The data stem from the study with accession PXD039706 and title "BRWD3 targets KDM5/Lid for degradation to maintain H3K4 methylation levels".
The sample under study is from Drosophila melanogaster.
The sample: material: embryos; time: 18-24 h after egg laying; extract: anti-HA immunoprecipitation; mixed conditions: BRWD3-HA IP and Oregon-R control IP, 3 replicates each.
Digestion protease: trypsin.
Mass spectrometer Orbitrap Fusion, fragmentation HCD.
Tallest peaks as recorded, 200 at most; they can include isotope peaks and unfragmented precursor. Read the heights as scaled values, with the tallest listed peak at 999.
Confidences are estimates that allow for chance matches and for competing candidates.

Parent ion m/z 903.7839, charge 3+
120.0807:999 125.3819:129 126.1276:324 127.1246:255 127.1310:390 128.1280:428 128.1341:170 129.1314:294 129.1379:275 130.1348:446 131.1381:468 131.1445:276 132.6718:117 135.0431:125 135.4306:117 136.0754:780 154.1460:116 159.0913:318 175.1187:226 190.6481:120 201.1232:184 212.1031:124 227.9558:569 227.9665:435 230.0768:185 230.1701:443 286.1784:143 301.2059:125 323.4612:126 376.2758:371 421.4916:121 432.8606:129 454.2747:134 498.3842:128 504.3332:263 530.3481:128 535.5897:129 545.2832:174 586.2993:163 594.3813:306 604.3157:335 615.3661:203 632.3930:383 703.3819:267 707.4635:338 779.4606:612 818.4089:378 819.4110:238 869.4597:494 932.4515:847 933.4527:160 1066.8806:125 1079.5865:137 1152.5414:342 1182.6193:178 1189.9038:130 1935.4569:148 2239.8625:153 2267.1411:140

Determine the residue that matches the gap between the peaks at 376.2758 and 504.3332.
The distance between the peaks is 128.0574, which fits the residue mass of glutamine (Q), 128.0586.

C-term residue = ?
K, lysine.

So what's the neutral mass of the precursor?
A neutral mass of 2708.330 Da follows from (m/z − 1.00728) × 3.

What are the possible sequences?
{"[+229.1629]-ASESVDNYGISFMNWFQQK[+229.1629]": "99%"}

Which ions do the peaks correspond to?
y1+ = 376.28, y2+ = 504.33, y3+ = 632.39, y4+ = 779.46, y6+ = 1079.59, b1+ = 301.21, b4+ = 604.32, b5+ = 703.38, b6+ = 818.41, b7+ = 932.45, b9+ = 1152.54, y3-NH3+ = 615.37, b4-H2O+ = 586.30, int(IS) = 201.12, int(DN) = 230.08, F immonium = 120.08, Y immonium = 136.08, W immonium = 159.09, intact tag = 230.17, tag reporter = 126.13, tag reporter = 127.12, tag reporter = 127.13, tag reporter = 128.13, tag reporter = 128.13, tag reporter = 129.13, tag reporter = 129.14, tag reporter = 130.13, tag reporter = 131.14, tag reporter = 131.14, b6+ isotope = 819.41, b7+ isotope = 933.45

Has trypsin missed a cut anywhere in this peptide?
It has none.

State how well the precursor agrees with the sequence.
Taking 903.7843 as the calculated m/z, the error equals -0.4 ppm.

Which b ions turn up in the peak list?
b1, b4, b5, b6, b7 and b9.